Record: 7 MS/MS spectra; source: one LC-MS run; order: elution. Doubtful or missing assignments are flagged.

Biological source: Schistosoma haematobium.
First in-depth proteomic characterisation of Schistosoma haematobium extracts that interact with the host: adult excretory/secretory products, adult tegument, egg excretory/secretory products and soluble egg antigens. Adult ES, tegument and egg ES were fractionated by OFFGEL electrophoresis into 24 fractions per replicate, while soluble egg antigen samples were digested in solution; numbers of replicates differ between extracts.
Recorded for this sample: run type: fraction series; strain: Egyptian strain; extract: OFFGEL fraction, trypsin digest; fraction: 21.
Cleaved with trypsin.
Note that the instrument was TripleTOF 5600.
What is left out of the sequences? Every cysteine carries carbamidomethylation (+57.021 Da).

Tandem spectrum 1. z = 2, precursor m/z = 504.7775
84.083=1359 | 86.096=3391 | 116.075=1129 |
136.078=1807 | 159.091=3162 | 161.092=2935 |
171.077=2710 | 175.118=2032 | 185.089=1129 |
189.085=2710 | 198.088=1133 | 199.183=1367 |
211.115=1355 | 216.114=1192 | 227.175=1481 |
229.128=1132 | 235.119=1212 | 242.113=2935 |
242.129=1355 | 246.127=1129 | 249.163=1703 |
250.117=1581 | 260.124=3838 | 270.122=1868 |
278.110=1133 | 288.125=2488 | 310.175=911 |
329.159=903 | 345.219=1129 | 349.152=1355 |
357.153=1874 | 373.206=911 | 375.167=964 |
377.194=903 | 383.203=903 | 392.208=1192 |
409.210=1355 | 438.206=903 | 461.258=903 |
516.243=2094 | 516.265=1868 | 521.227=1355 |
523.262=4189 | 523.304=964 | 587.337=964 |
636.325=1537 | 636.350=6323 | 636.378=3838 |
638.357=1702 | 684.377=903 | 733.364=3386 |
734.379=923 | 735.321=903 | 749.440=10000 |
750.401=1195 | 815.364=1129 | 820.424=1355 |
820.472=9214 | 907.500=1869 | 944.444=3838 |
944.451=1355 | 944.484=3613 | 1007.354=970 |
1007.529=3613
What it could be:
  TSALINYAR - very strong, 99%
Calculated monoisotopic mass: 1007.5400 Da
Precursor mass error: +0.4 ppm
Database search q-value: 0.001
Labelled peaks: [(86.10, "imm L/I"), (136.08, "imm Y"), (161.09, "a2"), (171.08, "b2-H2O"), (175.12, "y1"), (189.09, "b2"), (227.18, "internal LI"), (229.13, "y2-NH3"), (242.11, "b3-H2O"), (260.12, "b3"), (349.15, "internal NYA"), (373.21, "b4"), (523.26, "y4"), (636.35, "y5"), (749.44, "y6"), (820.47, "y7"), (907.50, "y8")]

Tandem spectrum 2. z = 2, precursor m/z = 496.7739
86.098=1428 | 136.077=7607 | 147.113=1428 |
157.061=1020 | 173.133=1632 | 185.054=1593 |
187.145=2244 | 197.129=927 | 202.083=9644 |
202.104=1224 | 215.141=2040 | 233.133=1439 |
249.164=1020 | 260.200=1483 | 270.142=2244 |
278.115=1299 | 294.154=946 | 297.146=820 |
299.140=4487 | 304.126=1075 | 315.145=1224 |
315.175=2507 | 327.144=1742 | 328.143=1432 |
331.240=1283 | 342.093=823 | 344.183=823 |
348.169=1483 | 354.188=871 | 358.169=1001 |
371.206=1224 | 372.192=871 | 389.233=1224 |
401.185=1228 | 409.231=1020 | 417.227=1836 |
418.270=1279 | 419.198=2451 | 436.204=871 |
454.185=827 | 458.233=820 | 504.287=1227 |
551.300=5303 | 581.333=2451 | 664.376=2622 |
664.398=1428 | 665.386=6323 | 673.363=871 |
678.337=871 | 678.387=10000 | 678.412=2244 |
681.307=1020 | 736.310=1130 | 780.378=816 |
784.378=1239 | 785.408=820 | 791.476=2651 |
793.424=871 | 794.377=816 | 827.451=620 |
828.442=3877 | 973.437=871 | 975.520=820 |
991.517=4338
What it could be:
  SNLPYSALK - very strong, 99%
Calculated monoisotopic mass: 991.5338 Da
Precursor mass error: -0.6 ppm
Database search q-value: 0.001
Labelled peaks: [(86.10, "imm L/I"), (136.08, "imm Y"), (147.11, "y1"), (185.05, "b2-NH3"), (202.08, "b2"), (260.20, "y2"), (315.18, "b3"), (331.24, "y3"), (418.27, "y4"), (419.20, "internal PYSA"), (581.33, "y5"), (678.39, "y6"), (791.48, "y7"), (828.44, "b8-H2O")]

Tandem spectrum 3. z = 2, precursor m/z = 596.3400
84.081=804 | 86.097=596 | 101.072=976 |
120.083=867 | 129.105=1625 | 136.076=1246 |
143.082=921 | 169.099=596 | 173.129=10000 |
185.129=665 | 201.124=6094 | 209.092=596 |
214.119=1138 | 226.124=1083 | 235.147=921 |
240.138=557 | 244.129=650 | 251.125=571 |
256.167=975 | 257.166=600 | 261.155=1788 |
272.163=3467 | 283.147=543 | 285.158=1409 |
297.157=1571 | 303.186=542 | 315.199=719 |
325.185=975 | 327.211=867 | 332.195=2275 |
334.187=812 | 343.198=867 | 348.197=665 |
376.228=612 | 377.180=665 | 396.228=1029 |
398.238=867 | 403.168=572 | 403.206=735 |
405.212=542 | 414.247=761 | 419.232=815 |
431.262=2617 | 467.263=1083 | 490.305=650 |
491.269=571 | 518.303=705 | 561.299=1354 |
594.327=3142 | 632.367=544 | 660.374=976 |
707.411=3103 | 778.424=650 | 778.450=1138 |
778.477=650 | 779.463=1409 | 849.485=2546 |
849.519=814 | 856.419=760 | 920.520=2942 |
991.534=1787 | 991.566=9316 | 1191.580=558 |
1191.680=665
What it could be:
  TVAAAALYVANK - very strong, 99%
Calculated monoisotopic mass: 1190.6659 Da
Precursor mass error: -0.4 ppm
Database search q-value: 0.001
Labelled peaks: [(84.08, "imm K-NH3"), (86.10, "imm L/I"), (136.08, "imm Y"), (143.08, "internal AA"), (173.13, "a2"), (185.13, "internal AL"), (201.12, "b2"), (214.12, "internal AAA"), (244.13, "y2-NH3"), (256.17, "internal AAL"), (261.16, "y2"), (272.16, "b3"), (285.16, "internal VAN"), (325.19, "b4-H2O"), (332.20, "y3"), (343.20, "b4"), (396.23, "b5-H2O"), (419.23, "internal AALY"), (431.26, "y4"), (467.26, "b6-H2O"), (594.33, "y5"), (707.41, "y6"), (778.45, "y7"), (849.49, "y8"), (920.52, "y9"), (991.57, "y10"), (1191.68, "parent")]

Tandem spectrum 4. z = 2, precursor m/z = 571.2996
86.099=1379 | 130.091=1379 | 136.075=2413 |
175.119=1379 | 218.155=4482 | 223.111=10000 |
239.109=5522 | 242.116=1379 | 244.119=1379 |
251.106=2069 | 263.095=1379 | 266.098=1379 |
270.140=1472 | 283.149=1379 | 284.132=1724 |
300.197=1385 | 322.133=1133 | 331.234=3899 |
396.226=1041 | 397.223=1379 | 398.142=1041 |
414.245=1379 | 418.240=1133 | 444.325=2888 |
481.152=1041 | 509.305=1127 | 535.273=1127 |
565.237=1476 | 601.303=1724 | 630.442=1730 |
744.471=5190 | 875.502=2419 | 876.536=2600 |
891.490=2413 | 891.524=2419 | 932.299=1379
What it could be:
  SYM[+15.9949]NSVLLAK - strong, 90%
Calculated monoisotopic mass: 1140.5849 Da
Precursor mass error: -0.2 ppm
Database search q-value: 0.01
Labelled peaks: [(86.10, "imm L/I"), (136.08, "imm Y"), (218.16, "y2"), (223.11, "a2"), (251.11, "b2"), (300.20, "internal SVL"), (331.23, "y3"), (398.14, "b3"), (444.33, "y4"), (744.47, "y7"), (891.49, "y8")]

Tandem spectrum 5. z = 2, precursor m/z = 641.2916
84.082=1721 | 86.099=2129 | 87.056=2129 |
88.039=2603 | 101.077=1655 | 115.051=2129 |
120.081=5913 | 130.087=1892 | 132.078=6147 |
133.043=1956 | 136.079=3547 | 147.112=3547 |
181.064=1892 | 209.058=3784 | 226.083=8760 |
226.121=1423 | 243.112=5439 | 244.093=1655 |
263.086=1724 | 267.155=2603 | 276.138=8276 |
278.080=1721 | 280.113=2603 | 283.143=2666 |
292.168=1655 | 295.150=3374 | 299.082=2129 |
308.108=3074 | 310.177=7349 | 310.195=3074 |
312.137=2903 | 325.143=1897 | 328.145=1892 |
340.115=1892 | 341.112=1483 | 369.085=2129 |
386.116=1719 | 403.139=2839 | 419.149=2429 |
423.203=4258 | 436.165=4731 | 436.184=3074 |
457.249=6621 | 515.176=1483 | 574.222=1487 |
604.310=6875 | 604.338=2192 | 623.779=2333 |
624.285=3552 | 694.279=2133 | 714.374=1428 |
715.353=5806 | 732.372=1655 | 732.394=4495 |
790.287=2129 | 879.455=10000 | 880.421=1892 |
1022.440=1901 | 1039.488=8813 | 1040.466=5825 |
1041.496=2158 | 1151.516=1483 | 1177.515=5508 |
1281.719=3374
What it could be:
  NQCFQFFYK - very strong, 99%
Calculated monoisotopic mass: 1280.5648 Da
Precursor mass error: +3.0 ppm
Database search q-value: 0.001
Labelled peaks: [(84.08, "imm K-NH3"), (87.06, "a1"), (120.08, "imm F"), (130.09, "y1-NH3"), (133.04, "imm C(cam)"), (147.11, "y1"), (226.08, "b2-NH3"), (243.11, "b2"), (292.17, "y2-H2O"), (310.18, "y2"), (386.12, "b3-NH3"), (403.14, "b3"), (423.20, "internal FQF"), (436.17, "internal QCF"), (457.25, "y3"), (604.31, "y4"), (715.35, "y5-NH3"), (732.37, "y5"), (879.46, "y6"), (1022.44, "y7-NH3"), (1039.49, "y7")]

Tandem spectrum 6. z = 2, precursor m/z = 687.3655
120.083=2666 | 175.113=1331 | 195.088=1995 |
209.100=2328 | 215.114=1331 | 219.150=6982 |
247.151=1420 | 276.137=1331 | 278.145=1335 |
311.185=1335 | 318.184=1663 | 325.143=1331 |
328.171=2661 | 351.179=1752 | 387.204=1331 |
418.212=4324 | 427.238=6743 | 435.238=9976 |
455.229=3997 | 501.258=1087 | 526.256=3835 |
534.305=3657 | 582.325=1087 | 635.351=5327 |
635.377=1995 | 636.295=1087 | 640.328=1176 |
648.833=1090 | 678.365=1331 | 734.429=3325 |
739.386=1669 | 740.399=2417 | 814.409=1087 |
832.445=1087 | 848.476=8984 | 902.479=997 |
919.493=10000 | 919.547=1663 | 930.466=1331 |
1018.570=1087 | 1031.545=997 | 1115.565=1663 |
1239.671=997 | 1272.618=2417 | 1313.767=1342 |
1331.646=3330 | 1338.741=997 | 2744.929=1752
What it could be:
  [-17.0265]-QPFVANVTVPYR - very strong, 99%
Calculated monoisotopic mass: 1372.7139 Da
Precursor mass error: +1.8 ppm
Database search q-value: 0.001
Labelled peaks: [(120.08, "imm F"), (318.18, "internal FVA"), (328.17, "a3"), (418.21, "y3-NH3"), (427.24, "a4"), (435.24, "y3"), (455.23, "b4"), (526.26, "b5"), (534.31, "y4"), (635.35, "y5"), (678.37, "parent-H2O^2+"), (734.43, "y6"), (739.39, "b7"), (848.48, "y7"), (902.48, "y8-NH3"), (919.49, "y8"), (1018.57, "y9")]

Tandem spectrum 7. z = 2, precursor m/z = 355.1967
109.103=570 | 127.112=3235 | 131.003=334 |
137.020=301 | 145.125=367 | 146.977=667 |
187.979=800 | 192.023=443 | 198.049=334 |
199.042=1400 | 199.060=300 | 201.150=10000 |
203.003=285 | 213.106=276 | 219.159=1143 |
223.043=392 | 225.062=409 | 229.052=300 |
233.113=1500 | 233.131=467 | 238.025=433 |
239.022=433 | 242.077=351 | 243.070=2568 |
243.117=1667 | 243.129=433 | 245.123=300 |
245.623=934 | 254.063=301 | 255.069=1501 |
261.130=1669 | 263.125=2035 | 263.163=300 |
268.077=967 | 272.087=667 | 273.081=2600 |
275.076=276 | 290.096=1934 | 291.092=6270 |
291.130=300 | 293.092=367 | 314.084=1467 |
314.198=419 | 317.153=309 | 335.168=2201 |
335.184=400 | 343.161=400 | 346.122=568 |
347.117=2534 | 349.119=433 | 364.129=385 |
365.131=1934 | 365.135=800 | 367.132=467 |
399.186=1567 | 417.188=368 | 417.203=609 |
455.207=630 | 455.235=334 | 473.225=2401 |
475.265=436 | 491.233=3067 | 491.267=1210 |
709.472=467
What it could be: no confident match